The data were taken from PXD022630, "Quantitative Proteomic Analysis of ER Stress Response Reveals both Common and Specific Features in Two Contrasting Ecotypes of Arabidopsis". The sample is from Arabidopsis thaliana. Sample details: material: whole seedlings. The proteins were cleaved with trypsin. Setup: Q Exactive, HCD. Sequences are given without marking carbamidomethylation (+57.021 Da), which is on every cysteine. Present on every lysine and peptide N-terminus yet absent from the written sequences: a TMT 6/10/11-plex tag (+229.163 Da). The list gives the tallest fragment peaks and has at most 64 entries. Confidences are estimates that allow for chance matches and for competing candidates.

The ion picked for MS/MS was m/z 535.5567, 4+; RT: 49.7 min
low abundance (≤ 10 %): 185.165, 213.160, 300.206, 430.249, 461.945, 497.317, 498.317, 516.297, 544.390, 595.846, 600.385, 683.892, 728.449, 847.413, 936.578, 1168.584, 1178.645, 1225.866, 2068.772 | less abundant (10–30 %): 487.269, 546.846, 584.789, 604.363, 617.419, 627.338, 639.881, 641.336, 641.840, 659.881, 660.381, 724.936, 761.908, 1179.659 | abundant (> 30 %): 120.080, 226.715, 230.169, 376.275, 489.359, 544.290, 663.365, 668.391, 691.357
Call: AEGGFLGADVILQQLK, carrying a sodium ion in place of a proton (+21.982 Da) at an undetermined site
Chance of being right: 90%
Neutral mass: 2138.198 Da
Fragment matches: immonium F = 120.080 | int(VI-CO) = 185.165 | int(VI) = 213.160 | intact tag = 230.169 | y1 = 376.275 | b2 = 430.249 | b3 = 487.269 | y2 = 489.359 | a4 = 516.297 | b4 = 544.290 | y8-NH3++ = 595.846 | y3-NH3 = 600.385 | y8++ = 604.363 | y3 = 617.419 | y9++ = 639.881 | y10-NH3++ = 659.881 | y10-NH3++ M+1 = 660.381 | a5 = 663.365 | y10++ = 668.391 | b5 = 691.357 | y11++ = 724.936 | y4-NH3 = 728.449 | b10 = 1168.584